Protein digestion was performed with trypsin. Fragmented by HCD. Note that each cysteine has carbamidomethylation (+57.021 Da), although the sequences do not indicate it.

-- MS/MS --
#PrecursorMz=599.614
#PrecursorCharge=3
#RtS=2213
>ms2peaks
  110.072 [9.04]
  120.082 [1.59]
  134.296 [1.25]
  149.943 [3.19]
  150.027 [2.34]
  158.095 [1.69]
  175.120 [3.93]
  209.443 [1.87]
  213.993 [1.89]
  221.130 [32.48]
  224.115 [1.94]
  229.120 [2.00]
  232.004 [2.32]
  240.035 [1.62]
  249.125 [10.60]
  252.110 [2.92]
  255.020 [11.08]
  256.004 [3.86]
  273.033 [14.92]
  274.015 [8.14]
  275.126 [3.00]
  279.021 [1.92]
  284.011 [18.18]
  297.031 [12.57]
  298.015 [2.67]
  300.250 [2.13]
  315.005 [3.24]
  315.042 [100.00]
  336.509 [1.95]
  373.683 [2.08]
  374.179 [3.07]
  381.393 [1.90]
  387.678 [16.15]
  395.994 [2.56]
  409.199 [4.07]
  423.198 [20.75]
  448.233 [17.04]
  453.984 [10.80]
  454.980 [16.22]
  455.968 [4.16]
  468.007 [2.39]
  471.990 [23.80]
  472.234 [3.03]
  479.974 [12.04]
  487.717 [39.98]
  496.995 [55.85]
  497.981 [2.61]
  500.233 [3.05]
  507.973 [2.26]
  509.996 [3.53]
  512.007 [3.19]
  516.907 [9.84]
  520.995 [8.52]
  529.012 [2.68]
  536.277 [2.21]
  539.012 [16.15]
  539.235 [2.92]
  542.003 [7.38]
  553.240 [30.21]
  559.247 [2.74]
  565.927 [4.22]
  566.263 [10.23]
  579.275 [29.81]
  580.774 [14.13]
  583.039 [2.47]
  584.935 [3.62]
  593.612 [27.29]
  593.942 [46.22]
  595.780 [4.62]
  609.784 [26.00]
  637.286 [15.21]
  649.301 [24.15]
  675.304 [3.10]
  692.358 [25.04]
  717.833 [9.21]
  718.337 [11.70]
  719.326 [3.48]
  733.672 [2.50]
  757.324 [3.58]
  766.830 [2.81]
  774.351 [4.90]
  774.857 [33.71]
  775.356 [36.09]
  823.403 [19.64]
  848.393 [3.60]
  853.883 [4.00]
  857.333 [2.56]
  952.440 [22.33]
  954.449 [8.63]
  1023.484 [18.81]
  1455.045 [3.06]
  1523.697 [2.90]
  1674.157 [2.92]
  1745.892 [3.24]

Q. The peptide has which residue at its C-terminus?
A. R, arginine.

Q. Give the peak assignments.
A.
mz,ion
175.120,y1 +R
448.233,y3 +SW
579.275,y4 +M
692.358,y5 +L
823.403,y6 +M
952.440,y7 +E
1023.484,y8 +A
580.774,y9(2+) +H
649.301,y10(2+) +H
717.833,y11(2+) +H
774.857,y12(2+) +N
516.907,y12(3+)
848.393,y13(2+) +F
565.927,y13(3+)
249.125,b2 +TF
500.233,b4 +NH
637.286,b5 +H
774.351,b6 +H
387.678,b6(2+)
423.198,b7(2+) +A
487.717,b8(2+) +E
553.240,b9(2+) +M
609.784,b10(2+) +L
675.304,b11(2+) +M
158.095,y1-NH3
757.324,b6-NH3
221.130,a2
472.234,a4
593.612,prec-H2O(3+)
593.942,prec-NH3(3+)
224.115,int(NH-CO)
252.110,int(NH)
275.126,int(HH)
374.179,int(EML)
110.072,H immonium
120.082,F immonium
718.337,y11(2+)+i
775.356,y12(2+)+i

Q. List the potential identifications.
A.
1) TFNHHHAEMLMSWR, 99%